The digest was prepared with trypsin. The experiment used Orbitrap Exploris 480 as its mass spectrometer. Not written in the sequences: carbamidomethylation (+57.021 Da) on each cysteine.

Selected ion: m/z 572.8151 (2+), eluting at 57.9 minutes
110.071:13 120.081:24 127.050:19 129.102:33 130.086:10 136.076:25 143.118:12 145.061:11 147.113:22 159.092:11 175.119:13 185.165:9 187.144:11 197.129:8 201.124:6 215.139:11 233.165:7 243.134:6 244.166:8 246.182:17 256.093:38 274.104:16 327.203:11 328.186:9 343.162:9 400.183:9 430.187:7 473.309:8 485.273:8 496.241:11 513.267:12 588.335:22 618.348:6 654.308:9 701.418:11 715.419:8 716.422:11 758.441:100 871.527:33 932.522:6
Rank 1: GSELGIDNIVK (confidence 0.99)
Molecular formula: C49H85N13O18 | Calculated monoisotopic mass: 1143.6136 Da | Mass error: +1.8 ppm | Explained intensity: 64% | Bonds covered: 8 of 10 | Neutral mass: 1143.616 Da | Peptide ends: one end was not made by the enzyme
Identified fragments:
127.050: b2-H2O
129.102: y1-H2O
130.086: y1-NH3
145.061: b2
147.113: y1
215.139: internal EL-CO
243.134: internal EL
246.182: y2
256.093: b3-H2O
274.104: b3
327.203: internal NIV
343.162: internal IDN
400.183: internal GIDN
473.309: y4
588.335: y5
654.308: b7-H2O
701.418: y6
758.441: y7
871.527: y8